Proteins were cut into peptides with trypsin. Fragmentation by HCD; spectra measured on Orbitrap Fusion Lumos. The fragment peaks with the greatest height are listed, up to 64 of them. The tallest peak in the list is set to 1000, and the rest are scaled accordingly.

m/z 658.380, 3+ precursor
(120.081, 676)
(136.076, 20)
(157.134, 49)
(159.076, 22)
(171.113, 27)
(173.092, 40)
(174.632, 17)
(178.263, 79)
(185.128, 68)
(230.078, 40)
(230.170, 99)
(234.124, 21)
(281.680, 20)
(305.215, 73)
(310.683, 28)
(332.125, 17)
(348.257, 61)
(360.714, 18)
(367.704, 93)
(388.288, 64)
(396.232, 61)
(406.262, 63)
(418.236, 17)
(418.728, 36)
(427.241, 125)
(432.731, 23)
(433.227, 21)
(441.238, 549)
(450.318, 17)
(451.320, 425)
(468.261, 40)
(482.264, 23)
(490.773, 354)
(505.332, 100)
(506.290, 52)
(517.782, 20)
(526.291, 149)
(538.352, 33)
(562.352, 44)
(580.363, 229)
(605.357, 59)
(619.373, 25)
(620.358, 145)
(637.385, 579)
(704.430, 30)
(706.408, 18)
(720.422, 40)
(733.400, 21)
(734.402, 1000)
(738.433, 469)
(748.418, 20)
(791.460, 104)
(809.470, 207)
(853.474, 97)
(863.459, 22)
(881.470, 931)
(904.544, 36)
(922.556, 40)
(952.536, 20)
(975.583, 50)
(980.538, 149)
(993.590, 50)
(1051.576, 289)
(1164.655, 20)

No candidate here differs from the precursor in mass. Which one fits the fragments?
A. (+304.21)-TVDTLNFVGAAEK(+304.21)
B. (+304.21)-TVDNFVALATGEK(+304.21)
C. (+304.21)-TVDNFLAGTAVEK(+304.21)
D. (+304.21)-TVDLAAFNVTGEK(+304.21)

B fits best.

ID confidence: 0.99
Explained peaks: 734.402 b4; 881.470 b5; 120.081 imm F; 637.385 y3; 738.433 y4; 451.320 y1; 1051.576 b7; 580.363 y2; 809.470 y5; 980.538 b6; 620.358 b3; 791.460 y5-H2O; 505.332 b2; 853.474 a5; 305.215 cleaved tag; 185.128 AL internal; 406.262 b1; 396.232 y5-H2O 2+; 975.583 y7-H2O; 993.590 y7; 157.134 AL-CO internal; 562.352 y2-H2O; 720.422 y4-H2O; 173.092 AT internal; 922.556 y6; 230.078 DN internal; 904.544 y6-H2O; 310.683 y3-NH3 2+; 171.113 VA internal; 619.373 y3-H2O; 863.459 b5-H2O; 159.076 TG internal; 1164.655 b8; 281.680 y2-H2O 2+; 706.408 a4; 360.714 y4-H2O 2+